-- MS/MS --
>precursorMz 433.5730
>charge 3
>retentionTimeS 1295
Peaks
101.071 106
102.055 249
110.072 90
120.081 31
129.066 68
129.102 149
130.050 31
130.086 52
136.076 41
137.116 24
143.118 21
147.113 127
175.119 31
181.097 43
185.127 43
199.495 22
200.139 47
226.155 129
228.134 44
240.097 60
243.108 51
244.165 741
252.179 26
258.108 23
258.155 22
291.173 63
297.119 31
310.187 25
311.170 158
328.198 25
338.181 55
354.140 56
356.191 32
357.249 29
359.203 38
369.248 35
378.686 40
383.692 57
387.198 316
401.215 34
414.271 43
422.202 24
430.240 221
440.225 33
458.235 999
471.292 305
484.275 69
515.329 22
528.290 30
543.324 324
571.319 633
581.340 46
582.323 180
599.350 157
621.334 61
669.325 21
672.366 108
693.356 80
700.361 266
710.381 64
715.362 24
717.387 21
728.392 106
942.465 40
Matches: {"RTEALEQGGLPK": "99%"}
Modified residues: none | Molecular formula: C55H95N17O19 | Calculated monoisotopic mass: 1297.6990 Da | Precursor error: -1.4 ppm | Protein: Cyclin-dependent kinase 7 (CDK7, P50613) | Species: Homo sapiens | Order not shown by the fragments: R1-T2
Fragment ions: 101.071 imm. Q, 102.055 imm. E, 129.102 y1-H2O, 130.086 y1-NH3, 147.113 y1, 185.127 AL internal, 226.155 y2-H2O, 228.134 GGL internal, 240.097 EQ-H2O internal, 243.108 QGG internal, 244.165 y2, 258.108 EQ internal, 258.155 b2, 356.191 QGGL internal, 357.249 y3, 359.203 a3, 387.198 b3, 414.271 y4, 430.240 a4, 440.225 b4-H2O, 458.235 b4, 471.292 y5, 543.324 a5, 571.319 b5, 582.323 y6-NH3, 599.350 y6, 672.366 a6, 700.361 b6, 710.381 y7-H2O, 728.392 y7, 942.465 b9

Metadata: organism=Homo sapiens. Sample conditions: strain: HEK293; material: cells; extract: total proteome; method: SILAC labelling; fraction: 02. Peptides were produced with trypsin as the protease. Fragment ions were generated by HCD.